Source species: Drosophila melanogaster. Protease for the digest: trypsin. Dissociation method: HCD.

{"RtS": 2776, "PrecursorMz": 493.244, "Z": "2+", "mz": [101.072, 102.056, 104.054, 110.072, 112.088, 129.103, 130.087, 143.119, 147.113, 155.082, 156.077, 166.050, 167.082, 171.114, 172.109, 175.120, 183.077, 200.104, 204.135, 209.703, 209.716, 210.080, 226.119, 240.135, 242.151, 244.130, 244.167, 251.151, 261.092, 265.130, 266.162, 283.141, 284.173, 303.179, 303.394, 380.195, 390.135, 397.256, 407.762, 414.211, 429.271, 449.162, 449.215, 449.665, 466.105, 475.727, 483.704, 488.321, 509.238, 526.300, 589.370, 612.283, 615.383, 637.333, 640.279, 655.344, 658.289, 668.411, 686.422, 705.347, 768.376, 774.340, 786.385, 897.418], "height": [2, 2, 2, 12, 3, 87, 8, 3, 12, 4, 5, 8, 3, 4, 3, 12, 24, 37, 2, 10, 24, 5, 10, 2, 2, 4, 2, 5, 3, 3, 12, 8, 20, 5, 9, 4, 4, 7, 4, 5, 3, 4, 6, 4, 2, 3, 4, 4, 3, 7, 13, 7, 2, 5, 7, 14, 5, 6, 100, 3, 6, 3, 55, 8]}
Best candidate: AQMEELHK
Certainty: confident
Also possible: none
Elemental formula: C41H68N12O14S
Calculated mass: 984.4699 Da
Explained intensity: 52%
From protein: Mitochondrial import receptor subunit TOM22 homolog (mge, Q9VZL1)
Residues whose order the peaks leave open: A1-Q2
Annotation:
101.072,imm. Q
102.056,imm. E
104.054,imm. M
110.072,imm. H
129.103,y_1-H2O
130.087,y_1-NH3
147.113,y_1
172.109,a_2
183.077,b_2-NH3
200.104,b_2
266.162,y_2-H2O
284.173,y_2
380.195,internal ELH
390.135,internal MEE
397.256,y_3
449.215,y_7-NH3(2+)
509.238,internal EELH
526.300,y_4
637.333,y_5-H2O
655.344,y_5
768.376,y_6-H2O
786.385,y_6
897.418,y_7-NH3